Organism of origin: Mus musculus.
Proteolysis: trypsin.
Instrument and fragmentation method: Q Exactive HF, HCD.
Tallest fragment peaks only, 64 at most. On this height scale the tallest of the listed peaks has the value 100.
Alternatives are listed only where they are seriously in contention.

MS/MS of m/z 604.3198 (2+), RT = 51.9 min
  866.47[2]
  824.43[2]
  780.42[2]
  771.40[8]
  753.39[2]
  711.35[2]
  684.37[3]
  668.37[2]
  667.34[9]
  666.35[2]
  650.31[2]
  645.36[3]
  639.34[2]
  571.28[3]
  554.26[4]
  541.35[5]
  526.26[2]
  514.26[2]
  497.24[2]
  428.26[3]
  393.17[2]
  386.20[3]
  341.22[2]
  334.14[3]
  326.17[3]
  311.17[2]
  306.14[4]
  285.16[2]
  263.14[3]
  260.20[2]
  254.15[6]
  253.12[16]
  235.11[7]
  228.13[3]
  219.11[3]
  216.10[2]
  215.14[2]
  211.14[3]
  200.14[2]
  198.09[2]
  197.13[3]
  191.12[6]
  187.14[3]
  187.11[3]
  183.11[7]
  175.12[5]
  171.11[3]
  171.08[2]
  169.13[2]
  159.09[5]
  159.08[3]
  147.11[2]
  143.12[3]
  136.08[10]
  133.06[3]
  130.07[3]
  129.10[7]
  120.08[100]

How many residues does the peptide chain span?
Residues: 12.

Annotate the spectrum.
253.12 -> y2 +FS, 171.11 -> b2 +LG, 285.16 -> b3 +N, 386.20 -> b4 +T, 514.26 -> b5 +Q, 571.28 -> b6 +G, 684.37 -> b7 +I, 235.11 -> y2-H2O, 306.14 -> y3-H2O, 393.17 -> y4-H2O, 497.24 -> b5-NH3, 554.26 -> b6-NH3, 666.35 -> b7-H2O, 667.34 -> b7-NH3, 780.42 -> b8-NH3, 866.47 -> b9-H2O, 143.12 -> a2, 159.08 -> int. SA, 191.12 -> int. AF-CO, 198.09 -> int. NT-H2O, 216.10 -> int. NT, 219.11 -> int. AF, 120.08 -> imm(F)

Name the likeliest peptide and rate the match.
LGNTQGIISAFS - 99%

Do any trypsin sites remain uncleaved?
Count: 0.

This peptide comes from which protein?
ATP synthase peripheral stalk subunit OSCP, mitochondrial (Atp5po, Q9DB20), residues 118 to 129.